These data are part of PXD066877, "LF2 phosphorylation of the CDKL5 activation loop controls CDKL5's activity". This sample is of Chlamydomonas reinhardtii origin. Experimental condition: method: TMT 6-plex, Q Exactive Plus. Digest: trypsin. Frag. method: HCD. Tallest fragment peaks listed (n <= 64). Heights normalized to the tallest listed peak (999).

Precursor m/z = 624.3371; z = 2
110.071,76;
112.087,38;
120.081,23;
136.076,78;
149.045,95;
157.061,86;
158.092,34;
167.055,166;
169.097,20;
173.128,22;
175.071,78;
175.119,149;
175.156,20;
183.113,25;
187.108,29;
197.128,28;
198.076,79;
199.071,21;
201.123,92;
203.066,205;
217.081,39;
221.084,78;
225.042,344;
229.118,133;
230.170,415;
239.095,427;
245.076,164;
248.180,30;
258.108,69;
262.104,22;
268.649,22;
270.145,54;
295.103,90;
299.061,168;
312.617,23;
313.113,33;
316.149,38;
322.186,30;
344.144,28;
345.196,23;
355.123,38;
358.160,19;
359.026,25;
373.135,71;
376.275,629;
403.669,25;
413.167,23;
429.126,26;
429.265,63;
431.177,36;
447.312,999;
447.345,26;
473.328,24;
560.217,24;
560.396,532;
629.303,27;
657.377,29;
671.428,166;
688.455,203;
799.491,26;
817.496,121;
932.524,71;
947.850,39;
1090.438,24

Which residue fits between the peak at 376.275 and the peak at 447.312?
Here the gap is 71.037, a match for alanine (A) with its residue mass of 71.037.

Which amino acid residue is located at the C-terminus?
K = lysine.

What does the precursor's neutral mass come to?
M = (m/z − 1.00728) × 2 = 1246.660 Da.

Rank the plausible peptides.
- SDLDEQLAK(tmt) 99%

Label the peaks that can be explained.
447.31 y2 | 376.28 y1 | 560.40 y3 | 230.17 whole tag | 203.07 b2 | 688.46 y4 | 671.43 y4-NH3 | 245.08 DE internal | 229.12 DL internal | 817.50 y5 | 201.12 DL-CO internal | 175.07 a2 | 932.52 y6 | 373.14 DEQ internal | 258.11 EQ internal | 217.08 DE-CO internal | 355.12 DEQ-H2O internal | 316.15 b3 | 431.18 b4 | 344.14 DLD internal | 799.49 y5-H2O | 560.22 b5 | 413.17 b4-H2O | 358.16 LDE internal

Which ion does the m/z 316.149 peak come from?
What appears at m/z 316.149 is b3, namely the first 3 residues (SDL), charge 1+.

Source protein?
Uncharacterized protein (CHLRE_11g467580v5, A0A2K3D7D0), residues 763 to 771.

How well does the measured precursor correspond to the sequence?
m/z calculated: 624.3377. Resulting error: -0.9 ppm.